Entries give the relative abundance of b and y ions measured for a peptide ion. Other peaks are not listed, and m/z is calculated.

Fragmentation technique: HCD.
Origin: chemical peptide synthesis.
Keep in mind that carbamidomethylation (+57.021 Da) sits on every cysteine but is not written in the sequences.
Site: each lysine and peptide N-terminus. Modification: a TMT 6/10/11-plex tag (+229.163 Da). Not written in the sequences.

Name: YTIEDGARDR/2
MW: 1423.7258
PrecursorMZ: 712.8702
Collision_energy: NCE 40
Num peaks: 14
175.12 100 y1
290.15 8 y2
393.23 27 b1
494.28 22 b2
568.30 7 b8++
574.31 8 y5
607.37 8 b3
625.81 15 b9++
736.41 21 b4
851.43 40 b5
908.46 10 b6
979.49 5 b7
1135.59 7 b8
1250.62 18 b9

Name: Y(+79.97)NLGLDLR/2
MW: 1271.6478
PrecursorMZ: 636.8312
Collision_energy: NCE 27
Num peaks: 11
175.12 7 y1
288.20 100 y2
403.23 3 y3
473.20 2 b1
573.34 2 y5
587.24 2 b2
700.33 3 b3
757.35 2 b4
870.43 4 b5
985.46 70 b6
1098.54 4 b7

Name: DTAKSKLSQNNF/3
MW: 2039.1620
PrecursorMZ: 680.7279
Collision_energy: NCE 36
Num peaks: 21
166.09 15 y1
280.13 18 y2
345.20 100 b1
394.17 8 y3
437.77 22 b4++
446.24 22 b2
481.29 10 b5++
517.28 15 b3
522.23 4 y4
609.26 3 y5
659.92 32 b6++
716.46 18 b7++
759.98 15 b8++
762.45 5 y9++
797.97 6 y10++
824.01 22 b9++
848.49 22 y11++
874.54 6 b4
881.03 14 b10++
938.05 5 b11++
1166.64 4 y8

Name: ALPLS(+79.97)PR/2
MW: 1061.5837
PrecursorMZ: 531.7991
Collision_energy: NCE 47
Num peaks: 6
175.12 71 y1
272.17 66 y2
301.21 91 b1
414.29 100 b2
511.34 7 b3
624.43 4 b4

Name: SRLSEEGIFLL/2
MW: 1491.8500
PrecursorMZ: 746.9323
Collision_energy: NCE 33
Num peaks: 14
132.10 2 y1
245.19 12 y2
392.25 2 y3
401.73 3 b5++
466.26 9 b6++
494.77 9 b7++
551.31 39 b8++
624.84 100 b9++
681.38 53 b10++
802.46 1 b5
931.50 1 b6
988.53 3 b7
1101.61 11 b8
1248.68 9 b9

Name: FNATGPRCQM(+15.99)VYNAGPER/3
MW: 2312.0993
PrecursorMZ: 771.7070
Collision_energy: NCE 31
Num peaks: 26
175.12 100 y1
377.24 21 b1
401.21 14 y3
458.24 21 y4
487.27 32 b7++
491.28 14 b2
529.27 20 y5
562.32 20 b3
567.29 8 b8++
631.32 13 b9++
643.32 20 y6
663.37 32 b4
704.84 8 b10++
720.39 45 b5
754.37 32 b11++
806.38 41 y7
825.88 6 y14++
835.90 13 b12++
892.92 18 b13++
905.45 26 y8
911.92 7 y16++
928.44 21 b14++
956.95 28 b15++
968.94 15 y17++
1052.48 8 y9
1070.00 24 b17++

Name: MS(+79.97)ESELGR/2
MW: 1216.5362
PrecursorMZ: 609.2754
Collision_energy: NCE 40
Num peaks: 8
175.12 70 y1
232.14 17 y2
345.22 51 y3
361.21 28 b1
474.27 7 y4
561.30 100 y5
690.34 15 y6
873.33 3 b5

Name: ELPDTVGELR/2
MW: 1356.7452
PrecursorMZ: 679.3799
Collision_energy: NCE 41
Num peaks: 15
175.12 52 y1
288.20 67 y2
359.21 100 b1
472.30 62 b2
474.27 8 y4
573.34 6 y5
674.38 79 y6
684.38 54 b4
785.42 35 b5
789.41 7 y7
884.49 9 b6
886.46 48 y8
941.51 16 b7
999.55 24 y9
1070.56 15 b8

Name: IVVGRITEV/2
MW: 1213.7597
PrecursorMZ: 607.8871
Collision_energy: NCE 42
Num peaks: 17
118.09 8 y1
247.13 5 y2
343.25 100 b1
348.18 8 y3
377.76 63 b5++
434.30 3 b6++
442.32 95 b2
461.26 2 y4
484.83 11 b7++
541.39 65 b3
549.35 21 b8++
598.41 25 b4
617.36 4 y5
674.38 23 y6
754.51 1 b5
773.45 43 y7
872.52 46 y8

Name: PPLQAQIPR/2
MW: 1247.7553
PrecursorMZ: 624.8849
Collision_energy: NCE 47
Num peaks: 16
175.12 62 y1
272.17 100 y2
327.22 23 b1
385.26 18 y3
413.25 3 y7++
424.28 4 b2
513.31 11 y4
537.36 65 b3
584.35 16 y5
665.42 65 b4
712.41 12 y6
736.46 41 b5
825.49 6 y7
864.51 27 b6
922.55 36 y8
977.60 2 b7

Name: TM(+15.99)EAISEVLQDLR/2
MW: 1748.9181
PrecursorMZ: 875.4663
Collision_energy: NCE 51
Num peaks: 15
175.12 63 y1
288.20 100 y2
331.22 21 b1
403.23 3 y3
478.25 2 b2
531.29 2 y4
607.30 7 b3
644.37 2 y5
678.33 5 b4
743.44 4 y6
791.42 1 b5
872.48 2 y7
878.45 1 b6
959.52 1 y8
1143.64 2 y10